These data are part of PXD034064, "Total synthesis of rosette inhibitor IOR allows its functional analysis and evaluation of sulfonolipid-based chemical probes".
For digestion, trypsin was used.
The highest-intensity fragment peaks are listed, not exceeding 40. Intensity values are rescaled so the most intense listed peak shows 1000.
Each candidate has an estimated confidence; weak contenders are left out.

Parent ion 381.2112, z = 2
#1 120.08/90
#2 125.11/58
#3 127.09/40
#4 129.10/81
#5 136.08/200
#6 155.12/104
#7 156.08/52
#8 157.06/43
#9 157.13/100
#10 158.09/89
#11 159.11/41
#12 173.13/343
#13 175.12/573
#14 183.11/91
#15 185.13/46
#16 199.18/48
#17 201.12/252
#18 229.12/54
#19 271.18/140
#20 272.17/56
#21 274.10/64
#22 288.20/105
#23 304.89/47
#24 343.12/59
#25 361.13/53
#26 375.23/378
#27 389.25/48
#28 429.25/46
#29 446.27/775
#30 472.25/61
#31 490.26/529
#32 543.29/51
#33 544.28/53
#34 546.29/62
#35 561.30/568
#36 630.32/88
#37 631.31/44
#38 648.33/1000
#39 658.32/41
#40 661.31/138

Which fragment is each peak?
175.12 (y1 +R), 288.20 (y2 +I), 389.25 (y3 +T), 446.27 (y4 +G), 561.30 (y5 +D), 648.33 (y6 +S), 201.12 (b2 +LS), 158.09 (y1-17), 271.18 (y2-17), 429.25 (y4-17), 543.29 (y5-18), 544.28 (y5-17), 630.32 (y6-18), 631.31 (y6-17), 183.11 (b2-18), 173.13 (a2), 274.10 (internal DGT), 361.13 (internal SDGT)

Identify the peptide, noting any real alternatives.
LSDGTIR - 0.95